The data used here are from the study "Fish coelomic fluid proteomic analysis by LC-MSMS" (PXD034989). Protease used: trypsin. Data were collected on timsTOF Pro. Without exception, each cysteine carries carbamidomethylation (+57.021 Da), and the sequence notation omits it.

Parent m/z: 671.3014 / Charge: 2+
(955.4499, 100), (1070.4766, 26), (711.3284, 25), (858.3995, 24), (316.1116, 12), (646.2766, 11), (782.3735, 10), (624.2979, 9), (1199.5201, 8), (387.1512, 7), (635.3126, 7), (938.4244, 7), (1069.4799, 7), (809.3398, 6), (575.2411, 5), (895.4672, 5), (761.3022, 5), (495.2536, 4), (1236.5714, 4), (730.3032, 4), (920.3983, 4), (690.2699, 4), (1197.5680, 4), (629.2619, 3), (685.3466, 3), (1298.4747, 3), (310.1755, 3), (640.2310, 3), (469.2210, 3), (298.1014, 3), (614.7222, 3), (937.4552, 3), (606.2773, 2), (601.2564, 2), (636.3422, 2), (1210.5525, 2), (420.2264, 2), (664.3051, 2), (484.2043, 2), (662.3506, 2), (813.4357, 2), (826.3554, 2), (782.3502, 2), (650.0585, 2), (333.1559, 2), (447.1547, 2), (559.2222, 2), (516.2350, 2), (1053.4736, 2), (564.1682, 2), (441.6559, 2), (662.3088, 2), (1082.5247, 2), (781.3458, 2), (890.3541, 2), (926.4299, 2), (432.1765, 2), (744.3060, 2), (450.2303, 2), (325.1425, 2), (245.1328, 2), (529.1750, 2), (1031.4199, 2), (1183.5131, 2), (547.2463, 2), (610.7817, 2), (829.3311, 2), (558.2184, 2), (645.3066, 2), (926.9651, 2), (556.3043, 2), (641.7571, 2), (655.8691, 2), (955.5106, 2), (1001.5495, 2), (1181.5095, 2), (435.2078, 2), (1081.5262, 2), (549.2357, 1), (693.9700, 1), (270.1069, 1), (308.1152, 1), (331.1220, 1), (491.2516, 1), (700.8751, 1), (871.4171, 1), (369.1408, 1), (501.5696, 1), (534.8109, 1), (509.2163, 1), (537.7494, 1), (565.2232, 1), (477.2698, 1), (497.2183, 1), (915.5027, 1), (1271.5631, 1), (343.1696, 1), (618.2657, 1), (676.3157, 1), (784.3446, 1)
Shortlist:
1. AAEDPFSENAYK	0.99
Modified residues: none
Measured neutral mass: 1340.588 Da
Fragment annotation: 298.1014 -> int. AED-H2O, 310.1755 -> y2, 316.1116 -> int. AED, 331.1220 -> int. SEN, 369.1408 -> b4-H2O, 387.1512 -> b4, 469.2210 -> y8-H2O++, 484.2043 -> b5, 495.2536 -> y4, 575.2411 -> int. PFSEN, 624.2979 -> y5, 711.3284 -> y6, 829.3311 -> b8-H2O, 858.3995 -> y7, 938.4244 -> y8-NH3, 955.4499 -> y8, 1070.4766 -> y9, 1181.5095 -> y10-H2O, 1199.5201 -> y10